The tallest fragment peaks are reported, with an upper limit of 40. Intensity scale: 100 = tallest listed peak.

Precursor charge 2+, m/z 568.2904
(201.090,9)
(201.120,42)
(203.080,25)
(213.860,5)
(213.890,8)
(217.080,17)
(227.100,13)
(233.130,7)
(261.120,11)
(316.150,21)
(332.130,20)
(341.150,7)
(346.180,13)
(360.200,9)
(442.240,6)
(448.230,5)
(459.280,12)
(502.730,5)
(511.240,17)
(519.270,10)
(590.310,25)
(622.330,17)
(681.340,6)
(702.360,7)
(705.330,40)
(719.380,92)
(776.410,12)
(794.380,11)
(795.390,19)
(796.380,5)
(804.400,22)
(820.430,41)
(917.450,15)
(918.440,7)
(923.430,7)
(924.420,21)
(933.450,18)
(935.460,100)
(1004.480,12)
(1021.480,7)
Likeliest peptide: TVDTPYLGNR (99%)
Modifications: none | Molecular formula: C49H78N14O17 | Explained intensity: 52% | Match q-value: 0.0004 | Protein: 2-Hydroxyacid oxidase 1 (Hao1, B0BNF9) | Residues: 158-167 | Protein's organism: Rattus norvegicus | Precursor neutral mass: 1134.566 Da
Marked peaks:
201.120 → b2
217.080 → int. DT
316.150 → b3
346.180 → y3
360.200 → y6^2
442.240 → y4-17
622.330 → y5
702.360 → y6-17
719.380 → y6
820.430 → y7
917.450 → y8-18
918.440 → y8-17
935.460 → y8

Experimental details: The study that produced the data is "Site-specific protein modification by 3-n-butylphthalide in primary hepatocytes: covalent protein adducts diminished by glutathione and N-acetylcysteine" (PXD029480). The sample was obtained from Rattus norvegicus. Proteins were cut into peptides with trypsin. The instrument in this experiment was Q Exactive HF-X.